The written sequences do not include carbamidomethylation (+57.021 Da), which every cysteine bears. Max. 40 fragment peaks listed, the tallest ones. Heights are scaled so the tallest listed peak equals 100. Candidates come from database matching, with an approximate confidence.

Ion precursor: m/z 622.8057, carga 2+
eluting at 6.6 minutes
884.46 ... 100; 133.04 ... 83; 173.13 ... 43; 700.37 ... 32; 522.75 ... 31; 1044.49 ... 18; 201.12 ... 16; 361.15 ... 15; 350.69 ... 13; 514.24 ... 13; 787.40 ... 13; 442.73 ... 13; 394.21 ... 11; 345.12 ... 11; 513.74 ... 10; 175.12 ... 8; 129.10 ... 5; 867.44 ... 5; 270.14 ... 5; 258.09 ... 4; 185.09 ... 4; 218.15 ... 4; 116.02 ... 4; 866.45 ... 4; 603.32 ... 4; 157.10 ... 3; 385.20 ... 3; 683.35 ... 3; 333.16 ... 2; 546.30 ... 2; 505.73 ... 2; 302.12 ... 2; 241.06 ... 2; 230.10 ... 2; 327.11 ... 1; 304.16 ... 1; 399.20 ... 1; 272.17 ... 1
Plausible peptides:
1. SICPSPGNKER (prob. 0.99)
Mods: only the fixed ones; Monoisotopic mass: 1243.5979 Da; Mass error: -0.9 ppm; Bonds covered: 8 of 10; From protein: A-kinase anchor protein 4 (AKAP4, Q5JQC9); Precursor neutral mass: 1243.597 Da; Order taken from the database: S1-I2, N8-K9
Annotated peaks: y1 175.12, y2 304.16, y4 546.30, y5 603.32, y6 700.37, y6 2+ 350.69, y7 787.40, y7 2+ 394.21, y8 884.46, y8 2+ 442.73, y9 1044.49, y9 2+ 522.75, b2 201.12, b3 361.15, y6-NH3 683.35, y7-H2O 2+ 385.20, y8-H2O 866.45, y8-NH3 867.44, y9-H2O 2+ 513.74, y9-NH3 2+ 514.24, a2 173.13, a3 333.16, PS-CO internal 157.10, PS internal 185.09, CP-CO internal 230.10, CP internal 258.09, CPS-H2O internal 327.11, CPS internal 345.12, immonium C(cam) 133.04

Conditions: Derived from Homo sapiens. The sample: material: ejaculated spermatozoa. The data were collected using HCD fragmentation.